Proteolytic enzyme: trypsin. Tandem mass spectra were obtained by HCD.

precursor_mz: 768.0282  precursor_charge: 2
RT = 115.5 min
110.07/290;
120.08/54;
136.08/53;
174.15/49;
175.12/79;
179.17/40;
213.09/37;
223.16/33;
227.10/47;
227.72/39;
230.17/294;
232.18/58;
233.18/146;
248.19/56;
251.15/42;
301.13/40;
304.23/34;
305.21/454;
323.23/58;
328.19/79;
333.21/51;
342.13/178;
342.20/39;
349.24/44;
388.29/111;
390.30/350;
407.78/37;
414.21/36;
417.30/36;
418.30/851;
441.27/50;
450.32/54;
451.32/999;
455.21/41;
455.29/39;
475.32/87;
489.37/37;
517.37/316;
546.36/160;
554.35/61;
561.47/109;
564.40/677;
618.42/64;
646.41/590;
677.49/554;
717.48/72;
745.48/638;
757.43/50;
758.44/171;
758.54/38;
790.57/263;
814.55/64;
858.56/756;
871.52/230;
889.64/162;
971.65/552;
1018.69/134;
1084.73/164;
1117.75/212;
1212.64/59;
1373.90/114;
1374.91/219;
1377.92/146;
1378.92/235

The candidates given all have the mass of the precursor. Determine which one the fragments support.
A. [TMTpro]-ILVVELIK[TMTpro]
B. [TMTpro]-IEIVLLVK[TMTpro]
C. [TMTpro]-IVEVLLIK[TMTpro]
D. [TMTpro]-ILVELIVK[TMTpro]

Choice C, [TMTpro]-IVEVLLIK[TMTpro]. Matched b and y ions: 8 for A, 4 for B, 14 for C and 4 for D.

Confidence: high
Annotated peaks:
451.32  y1
418.30  b1
858.56  b5
564.40  y2
745.48  b4
646.41  b3
677.49  y3
971.65  b6
305.21  cleaved tag
390.30  a1
517.37  b2
790.57  y4
1117.75  y7
1084.73  b7
889.64  y5
1018.69  y6
328.19  int(VEV)
717.48  a4
618.42  a3
441.27  int(VEVL)
342.20  int(EVL)
455.29  int(EVLL)
489.37  a2
Likely also present: [TMTpro]-GLAPDLPEDLYHLIK[TMTpro], charge 3, m/z 768.12; its peaks: b2 475.32, b3 546.36, b5 758.44, y4 814.55, b6 871.52, b9 1212.64